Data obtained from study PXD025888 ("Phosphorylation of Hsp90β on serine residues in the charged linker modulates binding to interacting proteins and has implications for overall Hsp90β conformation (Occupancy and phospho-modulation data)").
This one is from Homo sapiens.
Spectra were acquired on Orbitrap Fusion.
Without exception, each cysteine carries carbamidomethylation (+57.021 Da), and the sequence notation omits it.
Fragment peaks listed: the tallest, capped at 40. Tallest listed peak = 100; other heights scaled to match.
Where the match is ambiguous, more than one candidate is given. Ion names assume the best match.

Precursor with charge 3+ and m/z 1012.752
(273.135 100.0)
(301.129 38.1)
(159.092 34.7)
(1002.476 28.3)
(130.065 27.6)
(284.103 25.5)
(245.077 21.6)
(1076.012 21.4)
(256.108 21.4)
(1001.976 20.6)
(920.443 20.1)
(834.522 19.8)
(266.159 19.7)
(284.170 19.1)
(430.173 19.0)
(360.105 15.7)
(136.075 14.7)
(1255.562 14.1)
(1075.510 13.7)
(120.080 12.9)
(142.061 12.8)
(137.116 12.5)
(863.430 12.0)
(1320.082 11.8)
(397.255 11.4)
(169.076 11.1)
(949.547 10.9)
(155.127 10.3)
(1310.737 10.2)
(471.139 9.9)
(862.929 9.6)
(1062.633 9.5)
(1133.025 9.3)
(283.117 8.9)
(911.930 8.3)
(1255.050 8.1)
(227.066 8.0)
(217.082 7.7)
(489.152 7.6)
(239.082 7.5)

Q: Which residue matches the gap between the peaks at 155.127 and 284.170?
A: The step is 129.043; glutamate (E) has residue mass 129.043 and matches it.

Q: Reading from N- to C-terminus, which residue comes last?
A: Lysine [K].

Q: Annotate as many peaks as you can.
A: 155.127 -> y1 +K(+8), 284.170 -> y2 +E, 397.255 -> y3 +I, 834.522 -> y7, 949.547 -> y8 +D, 1062.633 -> y9 +L, 1310.737 -> y11 +TF, 911.930 -> y15++, 301.129 -> b2 +NW, 430.173 -> b3 +E, 137.116 -> y1-H2O, 266.159 -> y2-H2O, 862.929 -> y15-H3PO4++, 920.443 -> y16-H3PO4++, 1001.976 -> y17-H3PO4++, 1075.510 -> y18-H3PO4++, 1133.025 -> y19-H3PO4++, 1255.050 -> y21-H3PO4++, 283.117 -> b2-H2O, 284.103 -> b2-NH3, 273.135 -> a2, 217.082 -> internal-DT, 227.066 -> internal-ED-H2O, 245.077 -> internal-ED, 360.105 -> internal-DED, 489.152 -> internal-EDED, 120.080 -> imm(F), 136.075 -> imm(Y), 159.092 -> imm(W), 863.430 -> y15-H3PO4++ M+1, 1002.476 -> y17-H3PO4++ M+1, 1076.012 -> y18-H3PO4++ M+1, 1255.562 -> y21-H3PO4++ M+1

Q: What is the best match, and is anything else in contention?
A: NWEDEDFYDS(ph)DDDTFLDR(+10)TGLIEK(+8), 0.95

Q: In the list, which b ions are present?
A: b2 and b3.

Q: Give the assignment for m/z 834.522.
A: m/z 834.522 is due to y7, that is, the last 7 residues (RTGLIEK), charge 1+.